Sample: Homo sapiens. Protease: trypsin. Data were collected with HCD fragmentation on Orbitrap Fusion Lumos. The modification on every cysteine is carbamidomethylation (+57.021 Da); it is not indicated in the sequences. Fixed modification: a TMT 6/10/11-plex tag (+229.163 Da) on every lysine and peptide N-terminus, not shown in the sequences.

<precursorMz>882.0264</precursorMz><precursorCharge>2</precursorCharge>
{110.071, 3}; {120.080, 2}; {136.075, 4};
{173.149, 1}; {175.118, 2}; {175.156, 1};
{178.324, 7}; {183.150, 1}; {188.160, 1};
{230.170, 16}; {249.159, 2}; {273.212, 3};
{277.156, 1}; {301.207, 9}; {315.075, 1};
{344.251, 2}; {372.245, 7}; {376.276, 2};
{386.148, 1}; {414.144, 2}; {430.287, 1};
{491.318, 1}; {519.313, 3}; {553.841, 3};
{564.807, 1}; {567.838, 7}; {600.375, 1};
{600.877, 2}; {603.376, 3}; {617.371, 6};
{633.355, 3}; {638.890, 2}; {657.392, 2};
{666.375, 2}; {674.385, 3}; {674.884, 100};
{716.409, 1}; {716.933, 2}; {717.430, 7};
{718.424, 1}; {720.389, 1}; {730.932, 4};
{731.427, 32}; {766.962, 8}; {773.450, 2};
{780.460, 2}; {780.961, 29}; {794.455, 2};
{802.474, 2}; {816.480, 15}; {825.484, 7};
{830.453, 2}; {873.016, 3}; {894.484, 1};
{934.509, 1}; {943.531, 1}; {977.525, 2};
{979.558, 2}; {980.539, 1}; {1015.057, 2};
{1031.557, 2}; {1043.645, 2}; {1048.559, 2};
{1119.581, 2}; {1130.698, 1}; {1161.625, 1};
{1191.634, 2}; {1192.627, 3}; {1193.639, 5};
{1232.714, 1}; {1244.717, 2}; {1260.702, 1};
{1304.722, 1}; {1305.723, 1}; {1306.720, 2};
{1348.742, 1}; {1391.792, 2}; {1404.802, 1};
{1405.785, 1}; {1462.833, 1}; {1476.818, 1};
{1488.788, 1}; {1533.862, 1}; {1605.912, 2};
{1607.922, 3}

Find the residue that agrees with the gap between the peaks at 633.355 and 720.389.
Between the peaks lies a gap of 87.034, matching serine (S), for which the residue mass is 87.032.

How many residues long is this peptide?
Its length is 13 residues.

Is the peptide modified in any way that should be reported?
None.

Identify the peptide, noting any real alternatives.
1. AAFNSGKVDIVAI (confidence 99%)

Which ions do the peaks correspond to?
Imm-F (120.080); tag ion (230.170); a1 (273.212); b1 (301.207); a2 (344.251); b2 (372.245); a3 (491.318); b3 (519.313); b7^2 (567.838); b8^2 (617.371); b4 (633.355); b9-NH3^2 (666.375); b9^2 (674.884); b5 (720.389); b10^2 (731.427); b11^2 (780.961); b12^2 (816.480); precursor-H2O^2 (873.016); y9 (1130.698); y12 (1462.833)

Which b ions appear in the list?
b1, b2, b3, b4, b5, b7, b8, b9, b10, b11 and b12.